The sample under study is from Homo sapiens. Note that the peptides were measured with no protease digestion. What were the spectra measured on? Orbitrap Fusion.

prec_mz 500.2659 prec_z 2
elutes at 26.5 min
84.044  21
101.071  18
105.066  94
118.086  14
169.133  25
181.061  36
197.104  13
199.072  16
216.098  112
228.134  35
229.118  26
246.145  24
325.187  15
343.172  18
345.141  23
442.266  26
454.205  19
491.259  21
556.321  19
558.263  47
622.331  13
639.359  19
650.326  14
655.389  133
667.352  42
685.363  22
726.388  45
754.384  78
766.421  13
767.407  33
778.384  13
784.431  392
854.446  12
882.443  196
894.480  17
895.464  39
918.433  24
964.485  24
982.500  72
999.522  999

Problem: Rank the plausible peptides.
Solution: SQEGRPVQV
ID confidence: 99%
Close rivals: none found

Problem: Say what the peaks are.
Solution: 999.52 -> parent; 784.43 -> y(7); 882.44 -> b(8); 655.39 -> y(6); 216.10 -> b(2); 754.38 -> b(7); 558.26 -> b(5); 726.39 -> a(7); 895.46 -> y(8)-NH3; 228.13 -> y(2)-H2O; 767.41 -> y(7)-NH3; 442.27 -> y(4); 229.12 -> y(2)-NH3; 246.15 -> y(2); 345.14 -> b(3); 84.04 -> immonium E-H2O; 491.26 -> parent-H2O^2; 101.07 -> immonium Q; 343.17 -> int(EGR); 894.48 -> y(8)-H2O; 199.07 -> b(2)-NH3; 325.19 -> int(PVQ); 118.09 -> y(1); 766.42 -> y(7)-H2O; 854.45 -> a(8)

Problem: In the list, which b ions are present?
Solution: b2, b3, b5, b7 and b8.

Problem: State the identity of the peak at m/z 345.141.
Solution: It is b(3) at m/z 345.141: the first 3 residues (SQE), charge 1+.

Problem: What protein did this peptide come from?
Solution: COP9 signalosome complex subunit 6 (COPS6, Q7L5N1), residues 60 to 68.